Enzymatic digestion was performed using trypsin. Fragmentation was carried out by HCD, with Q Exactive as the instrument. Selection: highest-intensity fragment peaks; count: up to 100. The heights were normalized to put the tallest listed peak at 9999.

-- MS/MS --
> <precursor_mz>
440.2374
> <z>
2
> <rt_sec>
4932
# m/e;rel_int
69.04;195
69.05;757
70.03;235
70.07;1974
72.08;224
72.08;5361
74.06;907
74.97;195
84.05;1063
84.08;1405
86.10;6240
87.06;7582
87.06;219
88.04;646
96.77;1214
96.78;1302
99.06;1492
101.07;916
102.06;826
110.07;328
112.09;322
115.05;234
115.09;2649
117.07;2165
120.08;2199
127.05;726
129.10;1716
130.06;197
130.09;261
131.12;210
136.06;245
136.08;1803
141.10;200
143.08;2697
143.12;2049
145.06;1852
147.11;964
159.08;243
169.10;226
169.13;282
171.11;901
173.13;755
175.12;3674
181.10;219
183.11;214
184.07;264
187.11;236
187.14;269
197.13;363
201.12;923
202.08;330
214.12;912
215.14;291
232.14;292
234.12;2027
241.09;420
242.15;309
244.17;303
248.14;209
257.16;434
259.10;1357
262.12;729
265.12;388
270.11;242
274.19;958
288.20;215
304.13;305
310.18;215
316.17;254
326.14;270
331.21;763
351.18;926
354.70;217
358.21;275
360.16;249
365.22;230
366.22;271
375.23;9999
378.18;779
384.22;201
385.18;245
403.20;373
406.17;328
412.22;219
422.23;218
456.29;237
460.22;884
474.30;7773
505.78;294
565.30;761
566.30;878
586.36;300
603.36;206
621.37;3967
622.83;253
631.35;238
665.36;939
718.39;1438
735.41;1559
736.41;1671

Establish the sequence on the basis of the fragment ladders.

With m/z 440.2374 and charge 2+, the precursor has a neutral mass of 878.460 Da.

The y series goes from the C-terminus, and its starting value is water plus a proton (19.018):
y1 175.12: +156.10 = R
y2 274.19: +99.07 = V
y3 375.23: +101.04 = T
y4 474.30: +99.07 = V
y5 621.37: +147.07 = F
y6 735.41: +114.04 = N
Gap between the last y ion and the whole peptide (MH+): 144.06 = a gap consistent with G + S

b series, N-terminal residue first, counted from a proton (1.007):
b2 145.06: +144.05 = a gap consistent with G + S
b3 259.10: +114.04 = N
b4 406.17: +147.07 = F

The steps fix [gap 144.05]NFVTVR, where a mass stands for residues that they leave open.

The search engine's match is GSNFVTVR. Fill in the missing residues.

Gap 144.05 -> GS (144.053)
Whole peptide: calculated 878.461 Da, measured 878.460.

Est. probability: 0.99
Annotated peaks: 375.23 y(3); 474.30 y(4); 87.06 immonium N; 72.08 immonium V; 621.37 y(5); 175.12 y(1); 120.08 immonium F; 117.07 a(2); 234.12 internal NF-CO; 145.06 b(2); 735.41 y(6); 718.39 y(6)-NH3; 259.10 b(3); 274.19 y(2); 201.12 internal VT; 74.06 immonium T; 378.18 a(4); 173.13 internal VT-CO; 262.12 internal NF; 127.05 b(2)-H2O; 257.16 y(2)-NH3; 241.09 b(3)-H2O; 202.08 internal SN; 406.17 b(4); 112.09 immonium R-NH3; 358.21 y(3)-NH3; 184.07 internal SN-H2O; 456.29 y(4)-H2O; 183.11 internal VT-H2O; 603.36 y(5)-H2O